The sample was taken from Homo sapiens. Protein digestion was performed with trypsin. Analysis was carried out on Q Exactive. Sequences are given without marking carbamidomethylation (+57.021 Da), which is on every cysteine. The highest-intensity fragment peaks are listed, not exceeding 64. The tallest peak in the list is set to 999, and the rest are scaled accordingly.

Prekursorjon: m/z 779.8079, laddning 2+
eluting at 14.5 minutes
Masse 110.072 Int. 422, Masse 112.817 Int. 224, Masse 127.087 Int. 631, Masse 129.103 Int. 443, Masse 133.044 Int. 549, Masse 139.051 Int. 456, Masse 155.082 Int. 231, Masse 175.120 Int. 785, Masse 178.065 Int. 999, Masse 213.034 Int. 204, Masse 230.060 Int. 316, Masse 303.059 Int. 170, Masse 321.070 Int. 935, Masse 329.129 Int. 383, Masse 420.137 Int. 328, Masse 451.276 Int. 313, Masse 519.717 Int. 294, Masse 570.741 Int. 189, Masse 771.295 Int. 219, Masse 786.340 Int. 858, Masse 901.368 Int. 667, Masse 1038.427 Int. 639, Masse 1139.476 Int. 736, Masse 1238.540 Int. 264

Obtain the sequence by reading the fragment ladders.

The neutral mass is 1557.601 Da for the 2+ precursor at m/z 779.8079.

y ions, from the C-terminus, starting at water plus a proton (19.018):
y1 175.120: +156.102 = R
y? 786.340: +611.220 = a stretch of undetermined residues
y? 901.368: +115.028 = D
y? 1038.427: +137.059 = H
y? 1139.476: +101.049 = T
y? 1238.540: +99.064 = V
The whole peptide (MH+) lies 320.07 above the last y ion, matching a mass that would fit C(+57.02) + C(+57.02)

Stepping through the b ions from the N-terminus, beginning from a proton (1.007):
b2 321.070: +320.063 = a mass that would fit C(+57.02) + C(+57.02)
b3 420.137: +99.067 = V

Putting the steps together: [gap 320.063]VTHD[gap 611.220]R. This is not a full sequence.

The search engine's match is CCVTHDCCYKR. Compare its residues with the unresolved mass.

320.063: C(+57.02)C(+57.02), 320.061 by calculation
611.220: C(+57.02)C(+57.02)YK, 611.220 by calculation
Peptide mass: 1557.595 Da (calculated).

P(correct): 0.99
Peaks accounted for: 110.072 [imm(H)], 133.044 [a1], 175.120 [y1], 303.059 [b2-18], 321.070 [b2], 420.137 [b3], 519.717 [y7(2+)], 771.295 [precursor-17(2+)], 786.340 [y5], 901.368 [y6], 1038.427 [y7], 1139.476 [y8], 1238.540 [y9]